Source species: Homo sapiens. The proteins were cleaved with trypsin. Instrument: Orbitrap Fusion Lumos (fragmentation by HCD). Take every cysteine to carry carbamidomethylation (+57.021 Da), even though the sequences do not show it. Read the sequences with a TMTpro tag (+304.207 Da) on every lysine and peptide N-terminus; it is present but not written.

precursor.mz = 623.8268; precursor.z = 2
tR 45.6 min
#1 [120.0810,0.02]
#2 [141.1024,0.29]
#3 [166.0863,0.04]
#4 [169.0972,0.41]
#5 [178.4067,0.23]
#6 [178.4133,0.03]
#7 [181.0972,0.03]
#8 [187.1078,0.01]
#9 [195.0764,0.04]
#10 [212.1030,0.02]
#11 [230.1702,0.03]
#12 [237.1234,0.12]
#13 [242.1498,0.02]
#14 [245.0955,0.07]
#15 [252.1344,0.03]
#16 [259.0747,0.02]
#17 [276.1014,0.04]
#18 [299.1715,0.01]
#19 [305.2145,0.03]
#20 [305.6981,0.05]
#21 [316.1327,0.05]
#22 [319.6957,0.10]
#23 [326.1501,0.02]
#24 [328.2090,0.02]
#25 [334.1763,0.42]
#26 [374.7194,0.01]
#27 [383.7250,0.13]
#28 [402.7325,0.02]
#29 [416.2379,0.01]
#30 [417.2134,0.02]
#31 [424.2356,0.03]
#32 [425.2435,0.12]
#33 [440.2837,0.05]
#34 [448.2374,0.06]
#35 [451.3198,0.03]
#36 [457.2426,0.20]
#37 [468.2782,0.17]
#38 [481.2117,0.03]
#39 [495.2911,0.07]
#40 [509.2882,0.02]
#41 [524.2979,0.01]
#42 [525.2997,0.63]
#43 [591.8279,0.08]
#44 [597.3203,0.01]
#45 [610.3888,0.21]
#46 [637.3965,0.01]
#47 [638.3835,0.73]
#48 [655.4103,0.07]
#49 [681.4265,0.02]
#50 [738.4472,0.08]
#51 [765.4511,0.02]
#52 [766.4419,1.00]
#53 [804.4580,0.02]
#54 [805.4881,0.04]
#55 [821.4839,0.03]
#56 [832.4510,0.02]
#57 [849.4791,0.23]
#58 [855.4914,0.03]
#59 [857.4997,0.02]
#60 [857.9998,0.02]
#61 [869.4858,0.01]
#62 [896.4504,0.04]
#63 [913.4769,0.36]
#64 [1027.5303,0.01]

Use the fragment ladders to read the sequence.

Converting the precursor at m/z 623.8268 (2+) to neutral mass gives 1245.639 Da.

Take water plus a proton (19.018) as the start and read the y series from the C-terminus:
y1 166.0863: +147.0685 = F
y2 237.1234: +71.0371 = A
y3 334.1763: +97.0529 = P
y4 481.2117: +147.0354 = M(+15.99)
How far from the last y ion to MH+? 765.43 = an unassigned stretch

Stepping through the b ions from the N-terminus, beginning from a proton (1.007):
b1 468.2782: +467.2709 = Y with the terminal +304.21
b2 525.2997: +57.0215 = G
b3 638.3835: +113.0838 = L/I
b4 766.4419: +128.0584 = Q
b5 913.4769: +147.0350 = M(+15.99)
Last b ion to whole peptide (MH+, less water): 315.16 = an unassigned stretch

The matched peptide reads YGIQM(ox)PAF and has a calculated mass of 1245.639 Da. The steps do not tell L from I, so the letters chosen there are not shown by the ladders.

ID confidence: 0.99
Fragment matches: 766.4419 is b(4); 638.3835 is b(3); 525.2997 is b(2); 334.1763 is y(3); 169.0972 is internal PA; 913.4769 is b(5); 141.1024 is internal PA-CO; 849.4791 is b(5)-CH4SO; 610.3888 is a(3); 468.2782 is b(1); 237.1234 is y(2); 591.8279 is precursor-CH4SO 2+; 738.4472 is a(4); 245.0955 is internal M(ox)P; 316.1327 is internal M(ox)PA; 440.2837 is a(1); 166.0863 is y(1); 276.1014 is internal QM(ox); 896.4504 is b(5)-NH3; 305.2145 is whole tag; 481.2117 is y(4); 120.0810 is F immonium; 417.2134 is y(4)-CH4SO; 242.1498 is internal IQ; 299.1715 is internal GIQ